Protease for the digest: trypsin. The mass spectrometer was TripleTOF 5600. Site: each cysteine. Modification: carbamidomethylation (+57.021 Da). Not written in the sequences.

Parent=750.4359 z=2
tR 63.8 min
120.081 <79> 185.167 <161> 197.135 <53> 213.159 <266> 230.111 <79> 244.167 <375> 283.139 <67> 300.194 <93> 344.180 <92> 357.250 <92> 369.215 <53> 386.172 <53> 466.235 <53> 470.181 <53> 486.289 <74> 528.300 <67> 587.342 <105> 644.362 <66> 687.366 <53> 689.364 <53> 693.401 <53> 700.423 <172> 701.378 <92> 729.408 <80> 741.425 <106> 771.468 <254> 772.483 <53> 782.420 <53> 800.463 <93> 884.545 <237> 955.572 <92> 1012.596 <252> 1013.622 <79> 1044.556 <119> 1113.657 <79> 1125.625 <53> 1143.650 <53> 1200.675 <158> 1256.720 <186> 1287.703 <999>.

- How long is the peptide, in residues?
  Number of residues: 15.

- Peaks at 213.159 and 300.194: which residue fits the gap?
  Peak-to-peak difference 87.035; matches serine (S), residue mass 87.032.

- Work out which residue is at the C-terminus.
  Lysine, written K.

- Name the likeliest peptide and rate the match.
  IVSSTGALALTEIPK
Conf.: firm
Lower-ranked matches: none

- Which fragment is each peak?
  1287.703 (y13), 244.167 (y2), 213.159 (b2), 771.468 (y7), 1012.596 (y10), 884.545 (y8), 1256.720 (b13), 700.423 (y6), 185.167 (a2), 1200.675 (y12), 741.425 (precursor-H2O^2), 587.342 (y5), 300.194 (b3), 800.463 (b9), 344.180 (int LTE), 357.250 (y3), 955.572 (y9), 729.408 (b8), 1113.657 (y11), 486.289 (y4), 644.362 (y13^2), 369.215 (b4-H2O), 1125.625 (b12-H2O)

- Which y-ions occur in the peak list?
  y2, y3, y4, y5, y6, y7, y8, y9, y10, y11, y12 and y13.

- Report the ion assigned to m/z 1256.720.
  You are looking at b13 at m/z 1256.720, which corresponds to the first 13 residues (IVSSTGALALTEI), charge 1+.